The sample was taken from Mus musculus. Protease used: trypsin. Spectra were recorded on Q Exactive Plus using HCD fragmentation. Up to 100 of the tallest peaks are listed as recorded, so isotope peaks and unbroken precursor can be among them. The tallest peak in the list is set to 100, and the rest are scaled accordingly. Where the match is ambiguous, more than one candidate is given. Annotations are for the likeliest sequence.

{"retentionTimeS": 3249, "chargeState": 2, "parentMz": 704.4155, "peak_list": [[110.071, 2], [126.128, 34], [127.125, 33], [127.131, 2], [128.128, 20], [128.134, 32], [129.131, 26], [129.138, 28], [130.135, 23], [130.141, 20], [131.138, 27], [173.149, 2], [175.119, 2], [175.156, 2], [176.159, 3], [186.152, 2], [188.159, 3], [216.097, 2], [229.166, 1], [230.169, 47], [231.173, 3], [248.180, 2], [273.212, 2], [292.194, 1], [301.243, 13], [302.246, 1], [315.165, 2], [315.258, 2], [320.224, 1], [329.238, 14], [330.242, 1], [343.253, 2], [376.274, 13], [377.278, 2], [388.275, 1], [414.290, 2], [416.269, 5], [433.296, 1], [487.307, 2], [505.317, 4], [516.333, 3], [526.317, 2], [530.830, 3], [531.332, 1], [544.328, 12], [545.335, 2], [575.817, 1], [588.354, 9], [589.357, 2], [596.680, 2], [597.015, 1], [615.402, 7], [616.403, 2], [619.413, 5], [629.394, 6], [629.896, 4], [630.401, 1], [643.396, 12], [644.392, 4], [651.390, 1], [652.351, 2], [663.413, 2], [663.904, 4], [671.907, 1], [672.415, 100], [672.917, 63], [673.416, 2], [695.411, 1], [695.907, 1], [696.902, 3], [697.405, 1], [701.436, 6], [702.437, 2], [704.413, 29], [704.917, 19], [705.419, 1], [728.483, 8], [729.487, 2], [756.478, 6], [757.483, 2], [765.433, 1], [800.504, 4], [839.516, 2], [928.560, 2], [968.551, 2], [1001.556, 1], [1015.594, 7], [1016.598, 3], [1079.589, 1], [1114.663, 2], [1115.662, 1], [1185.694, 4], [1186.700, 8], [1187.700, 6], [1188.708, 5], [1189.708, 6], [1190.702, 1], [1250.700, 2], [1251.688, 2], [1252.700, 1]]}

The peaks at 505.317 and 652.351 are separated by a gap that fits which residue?
The gap comes to 147.034. The residue that fits is methionine (M) with oxidation, residue mass 147.035.

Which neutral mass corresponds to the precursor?
Applying (m/z − 1.00728) × 2 yields 1406.816 Da.

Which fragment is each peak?
376.27 -> y1; 505.32 -> y2; 652.35 -> y3; 765.43 -> y4; 1079.59 -> y7; 329.24 -> b1; 416.27 -> b2; 544.33 -> b3; 643.40 -> b4; 756.48 -> b5; 487.31 -> y2-H2O; 588.35 -> y3-CH4SO; 701.44 -> y4-CH4SO; 800.50 -> y5-CH4SO; 928.56 -> y6-CH4SO; 1015.59 -> y7-CH4SO; 526.32 -> b3-H2O; 839.52 -> b6-CH4SO; 968.55 -> b7-CH4SO; 301.24 -> a1; 388.28 -> a2; 516.33 -> a3; 615.40 -> a4; 728.48 -> a5; 672.42 -> prec-CH4SO++; 695.41 -> prec-H2O++; 704.41 -> prec++; 315.17 -> internal SQV; 230.17 -> cleaved tag; 126.13 -> reporter ion; 127.13 -> reporter ion; 127.13 -> reporter ion; 128.13 -> reporter ion; 128.13 -> reporter ion; 129.13 -> reporter ion; 129.14 -> reporter ion; 130.14 -> reporter ion; 130.14 -> reporter ion; 131.14 -> reporter ion; 231.17 -> cleaved tag 13C; 302.25 -> a1 13C; 330.24 -> b1 13C; 377.28 -> y1 13C; 545.34 -> b3 13C; 589.36 -> y3-CH4SO 13C; 616.40 -> a4 13C; 672.92 -> prec-CH4SO++ 13C; 673.42 -> prec-CH4SO++ 13C2; 695.91 -> prec-H2O++ 13C; 702.44 -> y4-CH4SO 13C; 704.92 -> prec++ 13C; 705.42 -> prec++ 13C2; 729.49 -> a5 13C; 757.48 -> b5 13C; 1016.60 -> y7-CH4SO 13C

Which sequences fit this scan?
(+229.16)-VSQVIM(+15.99)EK(+229.16)
Confidence: 0.99

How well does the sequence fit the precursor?
A theoretical m/z of 704.4177 puts the error at -3.1 ppm.

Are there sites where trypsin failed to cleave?
There are none.